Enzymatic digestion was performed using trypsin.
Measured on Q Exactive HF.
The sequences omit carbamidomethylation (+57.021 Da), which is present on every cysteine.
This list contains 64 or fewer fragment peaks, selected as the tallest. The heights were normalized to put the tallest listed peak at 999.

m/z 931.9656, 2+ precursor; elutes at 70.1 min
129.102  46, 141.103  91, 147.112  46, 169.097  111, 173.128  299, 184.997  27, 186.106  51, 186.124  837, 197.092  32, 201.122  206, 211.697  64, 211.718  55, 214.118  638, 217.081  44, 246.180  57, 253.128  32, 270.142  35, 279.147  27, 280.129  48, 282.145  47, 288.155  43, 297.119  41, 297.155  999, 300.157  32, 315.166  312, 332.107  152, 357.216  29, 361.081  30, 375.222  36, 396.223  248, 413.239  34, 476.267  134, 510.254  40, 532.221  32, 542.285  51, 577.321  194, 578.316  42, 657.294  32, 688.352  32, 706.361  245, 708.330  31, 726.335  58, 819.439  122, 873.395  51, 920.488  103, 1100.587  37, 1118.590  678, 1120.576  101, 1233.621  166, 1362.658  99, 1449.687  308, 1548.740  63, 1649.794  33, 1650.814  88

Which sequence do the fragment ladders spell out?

The precursor sits at m/z 931.9656 with charge 2+, so the neutral mass is 1861.917 Da.

Starting from water plus a proton (19.018), the y series reads from the C-terminus:
y1 147.112: +128.094 = K
y2 246.180: +99.068 = V
y3 375.222: +129.042 = E
y4 476.267: +101.045 = T
y5 577.321: +101.054 = T
y6 706.361: +129.040 = E
y7 819.439: +113.078 = L/I
y8 920.488: +101.049 = T
y10 1118.590: +198.102 = a gap, perhaps P + T
y11 1233.621: +115.031 = D
y12 1362.658: +129.037 = E
y13 1449.687: +87.029 = S
y14 1548.740: +99.053 = V
y15 1649.794: +101.054 = T
Spacing between the final y ion and MH+: 213.13 = a gap, perhaps G + R, or N + V

b series | from N-terminus | start H+ (1.007):
b2 214.118: +213.111 = a gap, perhaps G + R, or N + V
b3 315.166: +101.048 = T

Result: <213.111>TVSED<198.102>TLETTEVK, incomplete where a mass is shown. L stands for leucine or isoleucine, which have the same mass.

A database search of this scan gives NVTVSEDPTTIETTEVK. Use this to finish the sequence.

Gap 213.111 -> NV (213.111)
Gap 198.102 -> PT (198.100)
The peptide's calculated mass is 1861.916 Da.

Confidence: confident
Marked peaks:
  297.16 b(3)-H2O
  186.12 a(2)
  1118.59 y(10)
  214.12 b(2)
  315.17 b(3)
  1449.69 y(13)
  173.13 internal VT-CO
  396.22 b(4)-H2O
  706.36 y(6)
  201.12 internal VT
  577.32 y(5)
  1233.62 y(11)
  332.11 internal SED
  476.27 y(4)
  819.44 y(7)
  920.49 y(8)
  1362.66 y(12)
  1548.74 y(14)
  246.18 y(2)
  542.29 internal PTTIE
  282.15 internal PTT-H2O
  129.10 y(1)-H2O
  147.11 y(1)
  217.08 internal SE
  288.16 internal TVS
  578.32 y(5) isotope
  1100.59 y(10)-H2O
  375.22 y(3)
  270.14 internal TVS-H2O
  413.24 internal PTTI
  1649.79 y(15)
  688.35 y(6)-H2O
  300.16 internal PTT
  197.09 b(2)-NH3
  357.22 y(3)-H2O